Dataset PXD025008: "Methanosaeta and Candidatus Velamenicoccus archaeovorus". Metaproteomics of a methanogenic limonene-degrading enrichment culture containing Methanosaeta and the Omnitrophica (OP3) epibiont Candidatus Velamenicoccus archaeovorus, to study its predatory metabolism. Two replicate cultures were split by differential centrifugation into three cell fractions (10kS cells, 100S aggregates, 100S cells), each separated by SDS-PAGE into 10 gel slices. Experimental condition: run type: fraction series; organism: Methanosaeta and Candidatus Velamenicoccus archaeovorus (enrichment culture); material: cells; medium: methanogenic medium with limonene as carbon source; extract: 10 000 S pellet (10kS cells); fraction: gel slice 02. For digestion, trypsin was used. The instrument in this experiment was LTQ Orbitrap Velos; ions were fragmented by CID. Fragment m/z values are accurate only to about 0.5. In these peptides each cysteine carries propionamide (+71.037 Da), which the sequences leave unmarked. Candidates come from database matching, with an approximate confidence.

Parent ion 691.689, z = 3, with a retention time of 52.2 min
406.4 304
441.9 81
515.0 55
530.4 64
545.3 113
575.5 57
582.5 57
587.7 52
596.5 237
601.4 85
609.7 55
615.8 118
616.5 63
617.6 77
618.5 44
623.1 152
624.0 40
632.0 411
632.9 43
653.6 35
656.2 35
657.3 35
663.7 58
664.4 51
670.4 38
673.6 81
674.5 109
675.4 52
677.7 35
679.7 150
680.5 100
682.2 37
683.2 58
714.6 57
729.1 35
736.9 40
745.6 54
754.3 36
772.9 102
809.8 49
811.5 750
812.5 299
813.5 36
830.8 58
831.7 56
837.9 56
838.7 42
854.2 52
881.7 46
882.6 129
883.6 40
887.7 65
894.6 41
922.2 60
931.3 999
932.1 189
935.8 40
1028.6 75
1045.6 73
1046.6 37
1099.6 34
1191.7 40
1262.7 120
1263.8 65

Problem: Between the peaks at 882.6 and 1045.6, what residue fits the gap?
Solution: That is a gap of 163.0, so it matches tyrosine (Y) (residue mass 163.1).

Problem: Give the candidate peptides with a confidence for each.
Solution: VISLDKNEEYAPLAYYGK [very high, 99%]

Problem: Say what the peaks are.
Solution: 406.4 = y7²⁺, 441.9 = y8²⁺, 530.4 = y4, 596.5 = b10²⁺, 601.4 = y5, 623.1 = b11-H2O²⁺, 632.0 = b11²⁺, 714.6 = y6, 736.9 = b13²⁺, 772.9 = b14²⁺, 811.5 = y7, 812.5 = y7 13C, 854.2 = b15²⁺, 882.6 = y8, 883.6 = y8 13C, 887.7 = y15²⁺, 931.3 = y16²⁺, 1028.6 = b9, 1045.6 = y9, 1046.6 = y9 13C, 1191.7 = b10, 1262.7 = b11, 1263.8 = b11 13C

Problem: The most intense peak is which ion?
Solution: What appears at m/z 931.3 is y16²⁺, namely the last 16 residues (SLDKNEEYAPLAYYGK), charge 2+.

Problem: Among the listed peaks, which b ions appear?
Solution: b9, b10, b11, b13, b14 and b15.

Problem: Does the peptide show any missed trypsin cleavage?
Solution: Cleavage was missed after K6, for a total of 1.

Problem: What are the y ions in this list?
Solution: y4, y5, y6, y7, y8, y9, y15 and y16.